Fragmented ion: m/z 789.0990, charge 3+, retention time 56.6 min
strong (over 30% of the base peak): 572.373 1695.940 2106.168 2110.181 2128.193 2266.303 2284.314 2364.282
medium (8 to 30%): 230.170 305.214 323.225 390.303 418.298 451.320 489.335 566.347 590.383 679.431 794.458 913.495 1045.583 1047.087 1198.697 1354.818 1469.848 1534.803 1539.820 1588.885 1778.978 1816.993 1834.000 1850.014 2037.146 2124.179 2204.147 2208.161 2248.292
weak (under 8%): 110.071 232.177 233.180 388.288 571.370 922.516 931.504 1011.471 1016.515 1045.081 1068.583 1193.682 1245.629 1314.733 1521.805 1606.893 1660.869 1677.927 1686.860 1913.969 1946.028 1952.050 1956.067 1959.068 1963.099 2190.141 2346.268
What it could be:
#1 (tmtpro)-LAT(ph)PEDK(tmtpro)QDIDK(tmtpro) (very likely, 95%)
Mods: a TMTpro tag on the N-terminus, phosphorylation on T3, a TMTpro tag on K7 and a TMTpro tag on K12
Elemental formula: C82[13C]21H173N18[15N]6O35P
Theoretical neutral mass: 2364.2759 Da
Share of listed intensity explained: 35%
Stretches of unproven order: P4-E5
Fragment ions:
451.320 → y1
566.347 → y2
679.431 → y3
794.458 → y4
922.516 → y5
1354.818 → y6
1469.848 → y7
1695.940 → y9
418.298 → b1
489.335 → b2
1011.471 → b6
1686.860 → b9
1677.927 → y9-H2O
1778.978 → y10-H3PO4
1850.014 → y11-H3PO4
572.373 → b3-H3PO4
913.495 → b6-H3PO4
1588.885 → b9-H3PO4
1816.993 → b11-H3PO4
390.303 → a1
305.214 → intact tag

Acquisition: The sample was prepared from Rattus norvegicus. Conditions of this sample: material: hippocampus; time: young adult (8 weeks old at start); tmt mix: ethanol gavage and water gavage rats; fraction: 19. Digestion was done with trypsin. Instrument for these spectra: Q Exactive HF.